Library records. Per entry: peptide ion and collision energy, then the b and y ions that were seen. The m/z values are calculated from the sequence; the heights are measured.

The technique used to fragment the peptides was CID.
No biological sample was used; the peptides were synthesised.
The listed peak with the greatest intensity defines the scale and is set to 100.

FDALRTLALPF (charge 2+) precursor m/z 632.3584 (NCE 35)
263.139 48 y2
352.690 2 b6++
376.223 11 y3
447.260 2 y4
501.293 3 b9++
549.819 16 b10++
558.824 3 y10++
560.344 1 y5
603.325 7 b5
661.392 1 y6
817.493 7 y7
888.494 18 b8
1001.614 100 y9
1098.631 2 b10

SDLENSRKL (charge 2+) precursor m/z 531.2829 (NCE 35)
203.066 2 b2
260.197 2 y2
309.190 3 y5++
316.150 5 b3
373.711 11 y6++
416.298 5 y3
430.253 100 y7++
445.193 5 b4
465.736 18 b8++
487.767 8 y8++
503.330 7 y4
617.373 25 y5
746.416 16 y6
802.369 5 b7
859.500 5 y7
930.464 2 b8

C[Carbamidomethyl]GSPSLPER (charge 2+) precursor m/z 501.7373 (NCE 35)
175.119 3 y1
218.059 17 b2
257.653 2 y4++
304.162 3 y2
305.091 59 b3
349.695 7 y6++
393.211 7 y7++
401.214 44 y3
402.144 9 b4
489.176 4 b5
514.298 6 y4
601.330 5 y5
602.260 15 b6
698.383 100 y6
699.313 23 b7
785.415 12 y7
828.356 2 b8

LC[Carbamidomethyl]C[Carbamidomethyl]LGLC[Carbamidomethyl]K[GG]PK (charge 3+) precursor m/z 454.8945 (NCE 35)
147.113 2 y1
243.655 6 y3++
244.166 45 y2
274.122 9 b2
323.671 38 y4++
380.213 19 y5++
408.723 14 y6++
434.153 9 b3
465.265 1 y7++
486.303 44 y3
545.281 32 y8++
547.237 11 b4
560.259 18 b8++
604.258 86 b5
625.296 40 y9++
646.334 100 y4
717.342 27 b6
759.418 5 y5
816.440 4 y6
877.373 2 b7

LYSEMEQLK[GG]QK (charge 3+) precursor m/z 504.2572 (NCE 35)
275.171 2 y2
277.155 9 b2
315.700 1 y4++
379.730 2 y5++
493.229 10 b4
509.771 1 y7++
517.309 8 y3
574.292 2 y8++
617.808 100 y9++
624.270 1 b5
630.393 4 y4
699.340 14 y10++
758.452 2 y5
881.371 2 b7

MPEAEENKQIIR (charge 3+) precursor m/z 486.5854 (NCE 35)
358.143 1 b3
386.245 2 y6++
450.767 2 y7++
465.205 1 b8++
515.288 2 y8++
529.346 2 y4
550.807 4 y9++
615.328 11 y10++
657.441 1 y5
663.854 100 y11++

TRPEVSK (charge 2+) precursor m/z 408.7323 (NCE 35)
147.113 25 y1
234.145 28 y2
242.629 7 b4++
258.156 24 b2
280.158 2 y5++
292.164 2 b5++
333.213 32 y3
335.680 7 b6++
355.209 3 b3
358.208 5 y6++
462.256 2 y4
484.251 61 b4
559.309 38 y5
583.320 72 b5
670.352 100 b6

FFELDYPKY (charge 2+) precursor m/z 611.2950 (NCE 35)
182.081 2 y1
295.144 29 b2
310.176 5 y2
407.229 30 y3
424.187 19 b3
464.227 1 y7++
520.758 5 b8++
537.271 13 b4
570.292 26 y4
652.298 17 b5
685.319 35 y5
798.403 44 y6
815.361 26 b6
912.414 4 b7
927.446 100 y7
1040.509 11 b8
1074.514 7 y8

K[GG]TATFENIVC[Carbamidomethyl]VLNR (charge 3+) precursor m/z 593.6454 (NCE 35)
175.119 2 y1
289.162 33 y2
331.176 15 y5++
344.193 1 b2
380.710 32 y6++
402.246 30 y3
415.230 2 b3
437.252 5 y7++
453.719 14 b7++
494.274 6 y8++
501.314 56 y4
510.261 79 b8++
516.278 3 b4
558.795 4 y9++
559.796 52 b9++
632.329 2 y10++
639.811 22 b10++
661.345 100 y5
663.346 8 b5
682.853 1 y11++
689.345 22 b11++
718.372 1 y12++
745.887 28 b12++
760.413 83 y6
768.896 2 y13++
792.389 10 b6
802.909 7 b13++
873.497 3 y7
906.432 17 b7
987.540 1 y8
1019.516 19 b8
1118.584 6 b9